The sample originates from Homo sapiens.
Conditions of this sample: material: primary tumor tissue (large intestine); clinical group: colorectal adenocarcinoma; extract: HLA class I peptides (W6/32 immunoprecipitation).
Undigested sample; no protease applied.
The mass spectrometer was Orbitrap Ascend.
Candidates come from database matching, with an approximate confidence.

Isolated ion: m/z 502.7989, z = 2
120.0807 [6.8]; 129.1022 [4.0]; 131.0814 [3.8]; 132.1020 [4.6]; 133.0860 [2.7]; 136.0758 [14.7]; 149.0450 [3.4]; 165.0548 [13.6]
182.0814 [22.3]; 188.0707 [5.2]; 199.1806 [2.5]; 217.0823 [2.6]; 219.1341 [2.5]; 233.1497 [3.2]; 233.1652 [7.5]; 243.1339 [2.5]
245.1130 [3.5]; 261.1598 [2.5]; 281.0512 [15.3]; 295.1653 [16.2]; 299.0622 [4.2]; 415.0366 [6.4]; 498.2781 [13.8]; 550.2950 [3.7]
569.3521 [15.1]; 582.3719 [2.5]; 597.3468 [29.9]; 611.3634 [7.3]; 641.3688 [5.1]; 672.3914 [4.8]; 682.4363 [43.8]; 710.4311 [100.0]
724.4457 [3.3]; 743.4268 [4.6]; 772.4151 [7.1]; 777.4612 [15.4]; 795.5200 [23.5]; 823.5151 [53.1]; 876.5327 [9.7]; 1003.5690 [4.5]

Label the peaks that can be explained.
182.0814 is y(1) +Y, 295.1653 is y(2) +I, 777.4612 is y(6), 876.5327 is y(7) +V, 498.2781 is b(5), 597.3468 is b(6) +V, 710.4311 is b(7) +I, 823.5151 is b(8) +I, 569.3521 is a(6), 682.4363 is a(7), 795.5200 is a(8), 136.0758 is imm(Y)

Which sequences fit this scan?
1) GAVNRVIIY, secure, 99%

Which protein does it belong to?
Poly(U)-binding-splicing factor PUF60 (PUF60, Q9UHX1), residues 491 to 499.

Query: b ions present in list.
b5, b6, b7 and b8.

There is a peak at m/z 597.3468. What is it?
At m/z 597.3468: b(6), corresponding to the first 6 residues (GAVNRV), charge 1+.

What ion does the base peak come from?
The signal at m/z 710.4311 corresponds to b(7), namely the first 7 residues (GAVNRVI), charge 1+.